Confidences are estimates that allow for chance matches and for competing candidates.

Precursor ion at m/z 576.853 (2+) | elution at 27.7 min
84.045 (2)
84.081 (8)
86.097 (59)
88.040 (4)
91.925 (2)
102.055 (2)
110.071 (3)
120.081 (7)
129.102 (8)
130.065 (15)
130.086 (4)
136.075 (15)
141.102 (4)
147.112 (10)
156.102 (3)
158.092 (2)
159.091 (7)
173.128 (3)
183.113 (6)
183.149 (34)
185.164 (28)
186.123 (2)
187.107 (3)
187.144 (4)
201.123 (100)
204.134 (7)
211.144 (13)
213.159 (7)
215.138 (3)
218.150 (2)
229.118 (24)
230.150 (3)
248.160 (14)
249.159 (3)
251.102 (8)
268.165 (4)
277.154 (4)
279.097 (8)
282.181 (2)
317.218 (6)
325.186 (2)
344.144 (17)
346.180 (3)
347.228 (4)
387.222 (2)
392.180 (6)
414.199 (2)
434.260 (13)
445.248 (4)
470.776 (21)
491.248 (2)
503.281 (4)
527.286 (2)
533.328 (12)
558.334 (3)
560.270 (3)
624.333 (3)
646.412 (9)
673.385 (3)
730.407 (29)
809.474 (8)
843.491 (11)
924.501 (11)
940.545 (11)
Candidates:
#1 VIPLGGLGEIGK 99%
Modified residues: none
Elemental formula: C53H93N13O15
Calculated mass: 1151.6914 Da
Matched intensity: 37%
Bond coverage: 8 of 11
Source protein: Ribonuclease J (rnj, A3DF05)
Organism: Acetivibrio thermocellus
Neutral mass: 1151.691 Da
Labelled peaks:
| m/z | ion |
|---|---|
| 86.097 | L/I immonium |
| 730.407 | y8 |
| 185.164 | a2 |
| 470.776 | y10(2+) |
| 940.545 | y10 |
| 843.491 | y9 |
| 147.112 | y1 |
| 129.102 | y1-H2O |
| 84.081 | K-NH3 immonium |
| 213.159 | b2 |
| 204.134 | y2 |
| 317.218 | y3 |
| 268.165 | int(PLG) |
| 503.281 | y5 |
| 130.086 | y1-NH3 |
| 187.107 | y2-NH3 |
| 673.385 | y7 |
| 325.186 | int(PLGG) |
| 84.045 | E-H2O immonium |
| 186.123 | y2-H2O |
| 102.055 | E immonium |

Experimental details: Conditions of this sample: organism: SEM1b microbial consortium (Ruminiclostridium thermocellum, Coprothermobacter proteolyticus, Methanothermobacter thermautotrophicus and others); material: cells from culture; medium: spruce cellulose medium; time: 18 h. The digest was prepared with trypsin. MS/MS on Q Exactive, fragmentation by HCD.